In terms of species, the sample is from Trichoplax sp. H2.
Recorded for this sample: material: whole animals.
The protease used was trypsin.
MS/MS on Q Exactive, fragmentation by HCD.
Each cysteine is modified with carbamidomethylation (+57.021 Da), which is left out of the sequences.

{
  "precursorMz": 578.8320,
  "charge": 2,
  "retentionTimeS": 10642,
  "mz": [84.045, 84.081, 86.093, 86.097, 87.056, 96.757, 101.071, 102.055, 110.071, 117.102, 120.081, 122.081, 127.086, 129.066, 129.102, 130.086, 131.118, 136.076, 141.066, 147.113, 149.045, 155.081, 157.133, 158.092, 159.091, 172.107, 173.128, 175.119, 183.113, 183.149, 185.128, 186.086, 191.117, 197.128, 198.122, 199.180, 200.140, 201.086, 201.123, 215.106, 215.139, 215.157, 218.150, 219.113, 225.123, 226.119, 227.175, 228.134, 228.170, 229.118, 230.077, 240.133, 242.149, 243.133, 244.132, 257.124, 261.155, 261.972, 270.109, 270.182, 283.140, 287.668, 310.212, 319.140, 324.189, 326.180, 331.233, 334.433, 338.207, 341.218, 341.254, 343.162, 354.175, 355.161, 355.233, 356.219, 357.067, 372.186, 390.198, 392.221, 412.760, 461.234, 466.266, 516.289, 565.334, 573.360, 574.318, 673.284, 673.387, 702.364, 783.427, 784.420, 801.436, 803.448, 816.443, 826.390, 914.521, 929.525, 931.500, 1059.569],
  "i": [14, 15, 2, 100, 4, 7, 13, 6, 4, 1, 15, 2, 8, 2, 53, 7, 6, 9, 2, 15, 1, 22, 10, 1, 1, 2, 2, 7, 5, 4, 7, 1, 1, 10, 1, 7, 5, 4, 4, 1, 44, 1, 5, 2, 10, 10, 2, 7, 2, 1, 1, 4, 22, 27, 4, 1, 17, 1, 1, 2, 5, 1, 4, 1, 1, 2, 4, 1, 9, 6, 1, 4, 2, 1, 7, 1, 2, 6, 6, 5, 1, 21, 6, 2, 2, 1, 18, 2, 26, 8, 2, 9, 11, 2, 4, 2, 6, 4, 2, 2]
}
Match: ELLQVIAENK
Posterior probability: 99%
Modifications: none
Formula: C51H89N13O17
Theoretical neutral mass: 1155.6499 Da
Mass error: -0.4 ppm
Share of listed intensity explained: 71%
Bond coverage: 8 of 9
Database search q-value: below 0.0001
Source protein: Thioredoxin domain-containing protein 17 (TRIADDRAFT_61314, B3SAM7)
Location: 11-20
Residues whose order the peaks leave open: E1-L2
Marked peaks:
mz,ion
84.045,immonium E-H2O
84.081,immonium K-NH3
86.097,immonium L/I
87.056,immonium N
101.071,immonium Q
102.055,a1
129.102,y1-H2O
130.086,y1-NH3
147.113,y1
157.133,int IA-CO
185.128,int IA
199.180,int LL-CO
200.140,int QV-CO
201.086,int AE
215.139,a2
225.123,b2-H2O
227.175,int LL
228.134,int QV
242.149,int LQ
243.133,b2
244.132,y2-NH3
261.155,y2
287.668,y5²⁺
338.207,b3-H2O
341.218,int LQV
355.233,int LLQ
356.219,b3
372.186,y3-H2O
390.198,y3
392.221,y7-H2O²⁺
461.234,y4
466.266,b4-H2O
565.334,b5-H2O
574.318,y5
673.387,y6
783.427,y7-H2O
784.420,y7-NH3
801.436,y7
914.521,y8